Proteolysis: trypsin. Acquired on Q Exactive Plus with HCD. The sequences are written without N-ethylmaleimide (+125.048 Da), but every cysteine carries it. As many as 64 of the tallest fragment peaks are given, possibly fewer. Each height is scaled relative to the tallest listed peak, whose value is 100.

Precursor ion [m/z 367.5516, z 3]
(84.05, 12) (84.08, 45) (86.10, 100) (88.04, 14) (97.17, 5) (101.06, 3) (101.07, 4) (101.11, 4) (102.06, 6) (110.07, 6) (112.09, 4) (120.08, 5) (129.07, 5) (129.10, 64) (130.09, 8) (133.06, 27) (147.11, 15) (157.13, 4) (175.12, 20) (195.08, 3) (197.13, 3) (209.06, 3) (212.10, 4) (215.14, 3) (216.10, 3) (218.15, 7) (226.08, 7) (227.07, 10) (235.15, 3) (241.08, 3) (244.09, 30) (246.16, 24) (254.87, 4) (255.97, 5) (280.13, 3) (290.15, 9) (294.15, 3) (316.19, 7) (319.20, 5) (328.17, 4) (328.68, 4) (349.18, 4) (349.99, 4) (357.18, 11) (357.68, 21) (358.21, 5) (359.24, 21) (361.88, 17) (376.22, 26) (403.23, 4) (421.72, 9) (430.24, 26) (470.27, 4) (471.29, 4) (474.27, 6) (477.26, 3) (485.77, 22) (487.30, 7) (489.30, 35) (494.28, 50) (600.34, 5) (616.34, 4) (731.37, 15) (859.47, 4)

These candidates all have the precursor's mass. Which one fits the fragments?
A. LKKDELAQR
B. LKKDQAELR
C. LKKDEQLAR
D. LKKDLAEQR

The peptide is LKKDEQLAR (C). In terms of matched b and y ions, the counts are 7 for A, 6 for B, 9 for C and 6 for D.

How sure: 99%
Peak assignments:
  86.10 imm(L/I)
  494.28 y8++
  84.08 imm(K-NH3)
  430.24 y7++
  246.16 y2
  485.77 y8-NH3++
  359.24 y3
  175.12 y1
  361.88 p-NH3+++
  731.37 y6
  88.04 imm(D)
  84.05 imm(E-H2O)
  357.18 y6-H2O++
  421.72 y7-NH3++
  487.30 y4
  102.06 imm(E)
  101.11 imm(K)
  101.07 imm(Q)
  859.47 y7
  112.09 imm(R-NH3)
  470.27 y4-NH3
  616.34 y5